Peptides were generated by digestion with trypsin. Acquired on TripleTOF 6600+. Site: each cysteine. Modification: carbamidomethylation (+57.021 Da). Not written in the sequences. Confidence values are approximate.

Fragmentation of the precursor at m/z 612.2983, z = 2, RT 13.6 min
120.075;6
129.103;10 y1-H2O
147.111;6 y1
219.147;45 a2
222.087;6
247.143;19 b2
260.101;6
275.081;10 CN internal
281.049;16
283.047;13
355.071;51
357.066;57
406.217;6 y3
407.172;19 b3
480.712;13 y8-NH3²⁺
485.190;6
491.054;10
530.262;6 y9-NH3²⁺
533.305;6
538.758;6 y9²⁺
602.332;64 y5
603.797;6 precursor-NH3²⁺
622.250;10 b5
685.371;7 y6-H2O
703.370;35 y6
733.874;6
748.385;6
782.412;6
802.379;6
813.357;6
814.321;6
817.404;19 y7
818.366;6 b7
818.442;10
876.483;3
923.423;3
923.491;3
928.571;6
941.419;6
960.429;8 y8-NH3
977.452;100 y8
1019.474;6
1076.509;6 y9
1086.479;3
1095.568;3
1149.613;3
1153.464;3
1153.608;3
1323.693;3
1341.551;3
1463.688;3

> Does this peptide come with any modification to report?
The answer is no.

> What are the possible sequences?
FVCNTPVCVK (secure)

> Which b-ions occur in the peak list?
b2, b3, b5 and b7.

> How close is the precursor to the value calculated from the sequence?
Error in ppm: -1.5 (calculated m/z 612.2992).

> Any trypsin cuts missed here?
Zero missed sites.

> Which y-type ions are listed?
y1, y3, y5, y6, y7, y8 and y9.